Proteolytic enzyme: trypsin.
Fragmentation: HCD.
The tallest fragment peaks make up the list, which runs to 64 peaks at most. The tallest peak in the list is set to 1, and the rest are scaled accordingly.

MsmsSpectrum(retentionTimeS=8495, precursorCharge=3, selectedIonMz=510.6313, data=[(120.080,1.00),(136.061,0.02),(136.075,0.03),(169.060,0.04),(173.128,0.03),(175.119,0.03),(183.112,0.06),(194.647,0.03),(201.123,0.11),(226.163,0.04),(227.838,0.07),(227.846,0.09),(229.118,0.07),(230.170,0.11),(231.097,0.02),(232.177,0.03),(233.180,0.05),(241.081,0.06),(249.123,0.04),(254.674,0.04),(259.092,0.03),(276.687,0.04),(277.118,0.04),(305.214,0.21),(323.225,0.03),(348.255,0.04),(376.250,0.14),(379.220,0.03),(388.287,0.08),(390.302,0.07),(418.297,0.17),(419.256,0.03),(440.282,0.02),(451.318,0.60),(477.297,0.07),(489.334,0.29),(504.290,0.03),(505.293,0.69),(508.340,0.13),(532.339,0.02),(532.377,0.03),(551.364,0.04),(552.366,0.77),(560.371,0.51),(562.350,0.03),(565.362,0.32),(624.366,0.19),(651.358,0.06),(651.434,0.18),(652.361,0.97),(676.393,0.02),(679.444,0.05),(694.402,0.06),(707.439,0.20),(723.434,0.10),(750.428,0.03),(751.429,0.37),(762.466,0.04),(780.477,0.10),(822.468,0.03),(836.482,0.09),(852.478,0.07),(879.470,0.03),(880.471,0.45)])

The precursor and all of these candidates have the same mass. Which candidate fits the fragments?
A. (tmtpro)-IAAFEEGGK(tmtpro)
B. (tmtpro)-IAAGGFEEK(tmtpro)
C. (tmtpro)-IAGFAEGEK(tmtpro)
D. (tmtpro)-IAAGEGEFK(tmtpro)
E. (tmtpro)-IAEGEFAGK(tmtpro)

(tmtpro)-IAAFEEGGK(tmtpro), option A. b and y ions matched in the spectrum: 11 for A, 5 for B, 4 for C, 5 for D and 6 for E.

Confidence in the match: 0.99
Marked peaks: 451.32 = y1+, 226.16 = y1++, 508.34 = y2+, 254.67 = y2++, 565.36 = y3+, 694.40 = y4+, 418.30 = b1+, 489.33 = b2+, 560.37 = b3+, 707.44 = b4+, 836.48 = b5+, 676.39 = y4-H2O+, 390.30 = a1+, 532.38 = a3+, 679.44 = a4+, 120.08 = imm. F, 305.21 = cleaved tag